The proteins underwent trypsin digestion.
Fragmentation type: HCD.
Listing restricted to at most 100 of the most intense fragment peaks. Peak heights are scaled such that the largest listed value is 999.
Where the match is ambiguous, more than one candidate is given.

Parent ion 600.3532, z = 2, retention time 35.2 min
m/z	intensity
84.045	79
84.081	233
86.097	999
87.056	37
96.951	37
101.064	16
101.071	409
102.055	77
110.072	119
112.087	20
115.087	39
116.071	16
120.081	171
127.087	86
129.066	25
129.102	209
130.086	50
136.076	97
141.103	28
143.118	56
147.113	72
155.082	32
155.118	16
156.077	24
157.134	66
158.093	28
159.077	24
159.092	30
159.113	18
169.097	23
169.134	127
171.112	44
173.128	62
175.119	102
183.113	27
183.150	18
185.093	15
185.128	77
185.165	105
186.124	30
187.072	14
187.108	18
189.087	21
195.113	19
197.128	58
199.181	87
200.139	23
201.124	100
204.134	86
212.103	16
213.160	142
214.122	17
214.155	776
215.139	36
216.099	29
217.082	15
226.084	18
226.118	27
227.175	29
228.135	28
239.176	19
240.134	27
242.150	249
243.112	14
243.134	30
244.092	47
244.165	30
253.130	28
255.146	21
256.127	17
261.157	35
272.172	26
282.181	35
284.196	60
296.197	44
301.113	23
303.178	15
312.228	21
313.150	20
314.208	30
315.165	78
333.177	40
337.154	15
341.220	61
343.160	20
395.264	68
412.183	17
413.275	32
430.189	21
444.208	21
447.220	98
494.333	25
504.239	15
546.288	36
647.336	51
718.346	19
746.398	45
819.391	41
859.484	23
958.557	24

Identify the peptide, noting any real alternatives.
[Carbamidomethyl]-AIVIVTVNEGK - fairly confident, 85%

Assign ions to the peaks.
84.045 (Imm-E-H2O), 84.081 (Imm-K-NH3), 86.097 (Imm-L/I), 87.056 (Imm-N), 101.071 (a1), 102.055 (Imm-E), 129.066 (b1), 129.102 (y1-H2O), 130.086 (y1-NH3), 147.113 (y1), 159.077 (internal EG-CO), 173.128 (internal VT-CO), 183.113 (internal VT-H2O), 185.165 (internal IV-CO), 186.124 (y2-H2O), 187.072 (internal EG), 187.108 (y2-NH3), 201.124 (internal VT), 204.134 (y2), 213.160 (internal IV), 214.155 (a2), 216.099 (internal NE-CO), 226.084 (internal NE-H2O), 242.150 (b2), 244.092 (internal NE), 296.197 (internal IVT-H2O), 301.113 (internal NEG), 312.228 (internal VIV), 314.208 (internal IVT), 315.165 (y3-H2O), 333.177 (y3), 341.220 (b3), 343.160 (internal VNE), 413.275 (internal VIVT), 430.189 (y4-NH3), 444.208 (internal TVNE), 447.220 (y4), 546.288 (y5), 647.336 (y6), 746.398 (y7), 859.484 (y8), 958.557 (y9)